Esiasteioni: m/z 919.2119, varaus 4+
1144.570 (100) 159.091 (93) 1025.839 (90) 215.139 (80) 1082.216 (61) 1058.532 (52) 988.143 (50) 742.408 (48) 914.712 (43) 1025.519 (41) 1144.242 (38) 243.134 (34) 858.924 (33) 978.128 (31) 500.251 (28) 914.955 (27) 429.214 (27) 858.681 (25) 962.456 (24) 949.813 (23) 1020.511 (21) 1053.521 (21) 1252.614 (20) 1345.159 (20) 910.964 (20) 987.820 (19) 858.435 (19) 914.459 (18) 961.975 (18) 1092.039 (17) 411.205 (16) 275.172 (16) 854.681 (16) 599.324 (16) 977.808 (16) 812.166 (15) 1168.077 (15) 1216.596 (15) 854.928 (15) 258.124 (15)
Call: ELWAVLNGWRQHFISFDTDRSGTVDPQELQK picked at isotope +1
Est. probability: 85%
Could also be: ELWAVLN[+0.9840]GWRQHFISFDTDRSGTVDPQELQK - 5%
Modified residues: none
Calculated monoisotopic mass: 3671.8121 Da
Explained intensity: 71%
Protein's organism: Homo sapiens
Observed mass: 3672.818 Da (M+1 peak)
Residues whose order the peaks leave open: E1-L2, G8-H12, F13-I14, S15-D25, P26-L29, Q30-K31
Peak assignments, taking the likeliest candidate:
275.172: y2
742.408: y6
961.975: y17^2
1092.039: y19^2
949.813: y24^3
987.820: y25^3
1025.519: y26^3
1058.532: y27^3
1082.216: y28^3
1144.242: y29^3
858.435: y29^4
243.134: b2
429.214: b3
500.251: b4
599.324: b5
977.808: b25^3
411.205: b3-18
910.964: b15-17^2
215.139: a2
914.459: precursor-18^4
914.712: precursor-17^4
258.124: internal-WA
159.091: Imm-W
858.681: y29^4 isotope
858.924: y29^4 2nd isotope
1144.570: y29^3 isotope

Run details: Species: Homo sapiens. The protease used was trypsin. Spectra were acquired by HCD fragmentation.